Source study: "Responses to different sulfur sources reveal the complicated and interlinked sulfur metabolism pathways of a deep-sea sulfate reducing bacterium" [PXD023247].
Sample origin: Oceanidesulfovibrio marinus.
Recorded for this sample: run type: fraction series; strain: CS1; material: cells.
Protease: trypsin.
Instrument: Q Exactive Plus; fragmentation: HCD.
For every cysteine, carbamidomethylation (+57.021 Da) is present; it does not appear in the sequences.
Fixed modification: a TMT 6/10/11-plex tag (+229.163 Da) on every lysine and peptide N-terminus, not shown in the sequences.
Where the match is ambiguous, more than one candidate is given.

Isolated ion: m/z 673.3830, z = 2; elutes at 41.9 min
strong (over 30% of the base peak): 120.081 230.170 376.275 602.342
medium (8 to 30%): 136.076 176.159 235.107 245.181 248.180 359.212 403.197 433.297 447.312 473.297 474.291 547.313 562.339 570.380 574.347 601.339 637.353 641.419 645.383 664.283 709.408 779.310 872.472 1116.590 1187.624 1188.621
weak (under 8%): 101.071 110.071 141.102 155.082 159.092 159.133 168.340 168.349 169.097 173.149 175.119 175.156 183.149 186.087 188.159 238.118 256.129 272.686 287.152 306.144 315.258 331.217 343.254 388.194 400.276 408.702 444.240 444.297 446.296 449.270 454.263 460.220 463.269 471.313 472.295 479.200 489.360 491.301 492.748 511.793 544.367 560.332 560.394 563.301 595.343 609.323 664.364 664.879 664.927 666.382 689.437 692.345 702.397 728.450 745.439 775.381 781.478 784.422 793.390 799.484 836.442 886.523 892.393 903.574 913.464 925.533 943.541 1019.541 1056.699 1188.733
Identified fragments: {"intact tag": 230.170, "immonium F": 120.081, "y1": 376.275, "y2": 433.297, "y4": 709.408, "y3": 562.339, "b2": 474.291, "b3": 637.353, "immonium Y": 136.076, "y5": 872.472, "b5": 913.464, "a2": 446.296, "b4": 784.422, "y6": 1019.541}
What it could be:
* PFYFEGK - confident
Mods: only the fixed ones
Monoisotopic mass: 1344.7484 Da
Precursor mass error: +2.3 ppm
Bonds covered: 6 of 6
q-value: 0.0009
Protein's organism: Oceanidesulfovibrio marinus
Order taken from the database: none